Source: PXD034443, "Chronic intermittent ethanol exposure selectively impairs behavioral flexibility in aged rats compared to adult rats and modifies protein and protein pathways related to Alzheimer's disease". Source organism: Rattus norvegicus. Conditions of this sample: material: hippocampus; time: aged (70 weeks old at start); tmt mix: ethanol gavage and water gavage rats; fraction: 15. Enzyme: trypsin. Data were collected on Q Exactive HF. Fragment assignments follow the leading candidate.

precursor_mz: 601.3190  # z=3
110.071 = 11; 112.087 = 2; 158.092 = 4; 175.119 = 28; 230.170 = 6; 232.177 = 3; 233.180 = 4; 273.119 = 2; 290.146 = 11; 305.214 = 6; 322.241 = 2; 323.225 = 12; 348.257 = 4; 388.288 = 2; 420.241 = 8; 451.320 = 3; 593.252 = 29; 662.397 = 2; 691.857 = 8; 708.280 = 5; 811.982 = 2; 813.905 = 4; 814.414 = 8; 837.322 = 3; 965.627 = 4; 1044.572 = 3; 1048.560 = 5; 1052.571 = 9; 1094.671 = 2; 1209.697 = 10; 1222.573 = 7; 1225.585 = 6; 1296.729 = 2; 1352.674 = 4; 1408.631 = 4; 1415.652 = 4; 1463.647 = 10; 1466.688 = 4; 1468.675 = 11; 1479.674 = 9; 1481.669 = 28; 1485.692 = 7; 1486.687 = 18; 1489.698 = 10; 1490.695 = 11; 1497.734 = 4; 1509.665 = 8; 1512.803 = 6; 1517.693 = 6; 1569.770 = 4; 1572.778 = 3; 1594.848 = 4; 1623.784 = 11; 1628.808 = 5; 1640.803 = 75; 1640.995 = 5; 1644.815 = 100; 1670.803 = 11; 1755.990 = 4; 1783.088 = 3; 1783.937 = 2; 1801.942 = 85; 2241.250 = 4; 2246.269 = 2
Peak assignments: y1 +R 175.119, y2 +D 290.146, y5 +SSE 593.252, y6 +D 708.280, y7 +E 837.322, y9++ +LK(+304.21) 691.857, b1 +(+304.21)-D 420.241, b3 +LK(+304.21) 965.627, b4 +E 1094.671, b5 +D 1209.697, b6 +S 1296.729, b8 +SE 1512.803, b9++ +D 814.414, y1-NH3 158.092, y2-NH3 273.119, p 1801.942, immonium R-NH3 112.087, whole tag 305.214
Call: (+304.21)-DLK(+304.21)EDSSEDR (prob. 0.99)
Mods: a TMTpro tag on the N-terminus and a TMTpro tag on K3; Elemental formula: C62[13C]14H126N16[15N]4O29; Error: +0.1 ppm; Explained intensity: 33%; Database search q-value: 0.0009; Protein match: Brevican core protein (Bcan, P55068); Taxon: Rattus norvegicus; Specificity: one end was not made by the enzyme